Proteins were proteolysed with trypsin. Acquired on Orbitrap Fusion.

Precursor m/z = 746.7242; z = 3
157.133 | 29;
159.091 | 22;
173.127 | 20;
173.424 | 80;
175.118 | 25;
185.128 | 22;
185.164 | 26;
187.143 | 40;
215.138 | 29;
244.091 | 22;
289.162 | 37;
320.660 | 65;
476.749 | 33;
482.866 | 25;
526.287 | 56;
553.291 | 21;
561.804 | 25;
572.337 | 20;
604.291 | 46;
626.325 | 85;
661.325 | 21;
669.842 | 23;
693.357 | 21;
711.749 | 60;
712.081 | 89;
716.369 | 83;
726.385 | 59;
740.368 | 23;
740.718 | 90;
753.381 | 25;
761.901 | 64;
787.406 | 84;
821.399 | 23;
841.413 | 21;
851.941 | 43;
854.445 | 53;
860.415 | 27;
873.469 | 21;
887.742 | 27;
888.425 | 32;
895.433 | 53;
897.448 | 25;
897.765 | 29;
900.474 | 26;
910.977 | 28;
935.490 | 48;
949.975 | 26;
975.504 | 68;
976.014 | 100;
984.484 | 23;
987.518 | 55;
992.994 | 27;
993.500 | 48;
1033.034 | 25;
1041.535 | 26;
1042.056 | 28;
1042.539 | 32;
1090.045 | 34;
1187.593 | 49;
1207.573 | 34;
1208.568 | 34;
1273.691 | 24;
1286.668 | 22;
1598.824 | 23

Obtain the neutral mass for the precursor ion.
Subtract 1.00728 from the m/z and multiply the result by 3: 2237.151 Da.

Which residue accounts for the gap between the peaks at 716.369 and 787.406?
Subtraction gives 71.037, which matches the residue mass of alanine (A) (71.037).

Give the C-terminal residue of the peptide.
It is arginine (R).

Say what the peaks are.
{"y1+": 175.12, "y2+": 289.16, "y6+": 716.37, "y7+": 787.41, "y9+": 987.52, "y11+": 1187.59, "y12+": 1286.67, "y15+": 1598.82, "y17++": 935.49, "y18++": 992.99, "y19++": 1041.54, "b5++": 320.66, "b8++": 476.75, "b9++": 526.29, "b10++": 561.80, "b11++": 626.33, "b12++": 669.84, "b13++": 726.39, "b14++": 761.90, "b16++": 854.45, "b17++": 910.98, "b18++": 975.50, "y18-NH3++": 984.48, "b7-H2O+": 821.40, "b10-NH3++": 553.29, "b12-NH3++": 661.33, "b14-NH3++": 753.38, "precursor-H2O+++": 740.72, "IA-CO internal": 157.13, "IA internal": 185.13, "EN internal": 244.09, "b18++ 13C": 976.01, "y18++ 13C": 993.50}

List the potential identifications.
#1 RPDRDAQLVAESIAGQLENR (0.99)